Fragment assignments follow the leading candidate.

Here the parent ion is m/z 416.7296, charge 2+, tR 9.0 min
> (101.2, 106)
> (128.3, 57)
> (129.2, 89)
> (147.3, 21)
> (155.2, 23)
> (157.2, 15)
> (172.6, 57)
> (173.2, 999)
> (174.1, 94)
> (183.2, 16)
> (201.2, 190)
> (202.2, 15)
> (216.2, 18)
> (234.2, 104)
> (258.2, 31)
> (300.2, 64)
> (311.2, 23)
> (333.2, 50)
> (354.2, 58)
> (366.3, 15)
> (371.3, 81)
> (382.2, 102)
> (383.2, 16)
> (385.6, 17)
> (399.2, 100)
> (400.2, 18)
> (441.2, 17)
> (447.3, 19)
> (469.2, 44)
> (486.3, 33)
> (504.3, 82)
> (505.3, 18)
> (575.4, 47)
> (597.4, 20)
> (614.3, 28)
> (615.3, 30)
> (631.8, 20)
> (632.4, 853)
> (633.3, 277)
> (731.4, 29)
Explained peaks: 173.2 = a2, 632.4 = y7, 633.3 = y7 iso1, 201.2 = b2, 234.2 = y2, 129.2 = y1-18, 504.3 = y5, 333.2 = y3, 575.4 = y6, 486.3 = y5-18, 258.2 = b3, 615.3 = y7-17, 731.4 = y8, 614.3 = y7-18, 311.2 = b4-18, 147.3 = y1, 505.3 = y5 iso1, 183.2 = b2-18
Candidate: TVGAGNVSK [near certain]
Modifications: none
Molecular formula: C34H61N11O13
Calculated monoisotopic mass: 831.4450 Da
Precursor mass error: -0.5 ppm
Intensity explained: 75%
From protein: Elongation factor Tu (tuf, B8I5N8)
Position in protein: 389-397
Order taken from the database: G5-N6

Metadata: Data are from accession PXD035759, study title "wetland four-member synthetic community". Conditions of this sample: organism: Ruminiclostridium cellulolyticum + Desulfovibrio vulgaris + Methanospirillum hungatei + Methanosaeta concilii; strain: H10 + Hildenborough + JF-1 + GP6; material: cells (quad-culture cell pellet); medium: modified VM medium with 10 g/L cellulose. Enzymatic digestion was performed using trypsin. Mass spectrometer: LTQ Orbitrap Elite. Fragmentation method: HCD. Expect fragment mass errors of up to 0.5 m/z.